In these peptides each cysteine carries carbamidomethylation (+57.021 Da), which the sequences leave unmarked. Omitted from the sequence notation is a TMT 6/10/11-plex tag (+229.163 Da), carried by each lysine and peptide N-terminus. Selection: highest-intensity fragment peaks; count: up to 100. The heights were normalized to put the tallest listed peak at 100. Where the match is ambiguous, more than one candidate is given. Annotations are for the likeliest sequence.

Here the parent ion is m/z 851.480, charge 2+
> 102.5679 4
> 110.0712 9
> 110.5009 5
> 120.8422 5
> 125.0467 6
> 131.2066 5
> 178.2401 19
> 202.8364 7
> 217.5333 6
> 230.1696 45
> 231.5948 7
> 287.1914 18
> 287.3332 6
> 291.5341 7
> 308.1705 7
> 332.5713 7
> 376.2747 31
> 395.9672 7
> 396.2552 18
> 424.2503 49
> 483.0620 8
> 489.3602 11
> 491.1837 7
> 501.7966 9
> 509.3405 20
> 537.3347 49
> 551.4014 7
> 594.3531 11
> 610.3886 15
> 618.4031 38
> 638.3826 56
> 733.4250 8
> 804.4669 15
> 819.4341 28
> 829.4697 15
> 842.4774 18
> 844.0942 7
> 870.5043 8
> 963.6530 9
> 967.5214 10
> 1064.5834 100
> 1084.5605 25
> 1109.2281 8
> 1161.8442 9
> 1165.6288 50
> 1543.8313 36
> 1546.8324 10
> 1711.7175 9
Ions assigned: 376.27 y1 +K | 489.36 y2 +L | 618.40 y3 +E | 733.43 y4 +D | 804.47 y5 +A | 967.52 y6 +Y | 1064.58 y7 +P | 1165.63 y8 +T | 287.19 b1 +G | 424.25 b2 +H | 537.33 b3 +L | 638.38 b4 +T | 1084.56 b8 | 396.26 a2 | 509.34 a3 | 610.39 a4 | 842.48 precursor-H2O^2+ | 110.07 H immonium | 230.17 intact tag
ID: GHLTPYADELK
Est. probability: 0.99
Modifications: only the fixed ones
Monoisotopic mass: 1700.9503 Da
Explained intensity: 68%
Bonds covered: 10 of 10
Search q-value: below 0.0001
Protein: Apolipoprotein A-IV (APOA4, M3W955)
Protein's organism: Felis catus
Order not shown by the fragments: none

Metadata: Sample species: Felis catus. Sample details: material: kidney cortex. The digest was prepared with trypsin. Recorded on Orbitrap Fusion Lumos.